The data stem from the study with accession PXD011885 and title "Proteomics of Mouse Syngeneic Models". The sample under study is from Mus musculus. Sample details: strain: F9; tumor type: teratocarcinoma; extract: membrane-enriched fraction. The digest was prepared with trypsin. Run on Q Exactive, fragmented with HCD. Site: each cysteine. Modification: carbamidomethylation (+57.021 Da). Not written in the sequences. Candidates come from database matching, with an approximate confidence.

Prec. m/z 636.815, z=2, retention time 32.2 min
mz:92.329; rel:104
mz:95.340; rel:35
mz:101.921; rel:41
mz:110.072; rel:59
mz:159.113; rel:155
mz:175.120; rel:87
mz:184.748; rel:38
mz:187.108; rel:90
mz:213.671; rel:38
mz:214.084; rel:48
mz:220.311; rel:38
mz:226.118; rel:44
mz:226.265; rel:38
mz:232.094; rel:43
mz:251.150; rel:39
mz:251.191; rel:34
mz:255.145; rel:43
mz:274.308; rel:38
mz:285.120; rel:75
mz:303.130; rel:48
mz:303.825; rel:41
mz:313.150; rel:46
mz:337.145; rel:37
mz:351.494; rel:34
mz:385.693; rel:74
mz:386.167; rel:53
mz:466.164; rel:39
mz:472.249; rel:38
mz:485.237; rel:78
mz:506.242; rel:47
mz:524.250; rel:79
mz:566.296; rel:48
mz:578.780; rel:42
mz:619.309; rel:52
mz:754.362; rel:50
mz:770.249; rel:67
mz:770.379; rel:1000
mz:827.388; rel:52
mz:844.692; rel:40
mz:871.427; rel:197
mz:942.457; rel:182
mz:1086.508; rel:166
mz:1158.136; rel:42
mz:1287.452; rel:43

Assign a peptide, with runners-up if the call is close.
VSGSATPNSEAPR
Conf.: 0.99

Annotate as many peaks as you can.
175.120,y1
472.249,y4
770.379,y7
385.693,y7^2
871.427,y8
942.457,y9
1086.508,y11
187.108,b2
255.145,y2-NH3
506.242,y10-H2O^2
226.118,b3-H2O
313.150,b4-H2O
485.237,b6-H2O
159.113,a2
214.084,internal SGS-H2O
232.094,internal SGS
303.130,internal SGSA